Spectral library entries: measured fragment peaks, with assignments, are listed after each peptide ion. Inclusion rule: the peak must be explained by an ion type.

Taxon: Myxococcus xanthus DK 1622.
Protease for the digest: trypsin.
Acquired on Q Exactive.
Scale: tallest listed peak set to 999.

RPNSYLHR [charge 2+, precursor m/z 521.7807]
86.097[50] "imm(L/I)"
110.072[451] "imm(H)"
112.087[183] "imm(R-NH3)"
136.076[24] "imm(Y)"
157.108[244] "y1-H2O"
158.092[119] "y1-NH3"
175.119[999] "y1"
237.134[21] "b2-NH3"
295.151[58] "y2-NH3"
312.177[52] "y2"
435.221[63] "y7-NH3++"
443.731[107] "y7++"
512.778[115] "p-H2O++"
513.268[584] "p-NH3++"
618.298[38] "b5"
675.360[23] "y5"
703.392[78] "a6"
714.359[55] "b6-NH3"
731.382[188] "b6"
772.370[24] "y6-NH3"
789.400[45] "y6"
840.447[87] "a7"
851.415[22] "b7-NH3"
868.442[250] "b7"
886.455[221] "y7"
ID confidence: confident

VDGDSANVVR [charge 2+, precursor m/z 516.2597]
72.082[999] "imm(V)"
87.056[26] "imm(N)"
88.040[22] "imm(D)"
112.087[26] "imm(R-NH3)"
159.077[24] "int(SA)"
173.055[34] "int(DG)"
175.119[216] "y1"
187.108[268] "a2"
215.103[188] "b2"
272.124[26] "b3"
274.188[63] "y2"
288.083[22] "int(DGD)"
373.257[24] "y3"
487.299[54] "y4"
558.336[73] "y5"
645.367[195] "y6"
760.394[31] "y7"
817.417[289] "y8"
914.431[40] "y9-H2O"
932.445[265] "y9"
ID confidence: confident

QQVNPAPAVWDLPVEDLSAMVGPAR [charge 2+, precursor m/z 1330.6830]
214.119[177] "int(VN)"
240.099[239] "b2-NH3"
257.125[102] "b2"
268.165[81] "int(PAV)"
283.140[82] "int(NPA)"
311.171[91] "int(VNP)"
337.188[116] "int(PAPA)"
338.183[83] "b3-H2O"
339.166[275] "b3-NH3"
356.194[109] "b3"
400.230[318] "y4"
436.256[73] "int(PAPAV)"
452.224[213] "b4-H2O"
453.209[441] "b4-NH3"
470.236[201] "b4"
499.297[77] "y5"
550.266[240] "b5-NH3"
620.315[103] "b6-H2O"
621.301[239] "b6-NH3"
630.335[65] "y6"
638.325[244] "b6"
788.402[75] "y8"
901.489[185] "y9"
905.494[65] "b9"
1145.576[76] "y11"
1319.665[78] "b12"
1321.669[75] "p-H2O++"
1341.680[796] "y13"
1454.752[341] "y14"
1569.784[283] "y15"
1755.865[479] "y16"
1855.934[86] "b17-NH3"
2023.050[999] "y19"
2191.113[266] "y21"
ID confidence: confident

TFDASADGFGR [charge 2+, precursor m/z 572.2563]
112.087[47] "imm(R-NH3)"
120.081[259] "imm(F)"
158.093[43] "y1-NH3"
175.119[137] "y1"
221.128[999] "a2"
249.124[188] "b2"
364.150[180] "b3"
436.231[360] "y4"
551.257[163] "y5"
622.293[149] "y6"
709.325[151] "y7"
780.362[189] "y8"
895.389[317] "y9"
ID confidence: confident

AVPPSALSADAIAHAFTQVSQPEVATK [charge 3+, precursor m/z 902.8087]
201.123[87] "y4-NH3++"
248.160[92] "y2"
319.197[236] "y3"
326.172[162] "int(PEV)"
418.265[90] "y4"
466.266[72] "int(PPSAL)"
644.363[437] "y6"
771.899[65] "y14++"
772.410[88] "y7"
846.105[999] "y25+++"
859.455[364] "y8"
899.470[61] "y17++"
958.517[175] "y9"
1036.022[67] "y20++"
1086.576[158] "y10"
1171.602[70] "y23++"
1187.630[298] "y11"
1268.640[80] "y25++"
1309.666[168] "y26-NH3++"
1334.695[275] "y12"
ID confidence: confident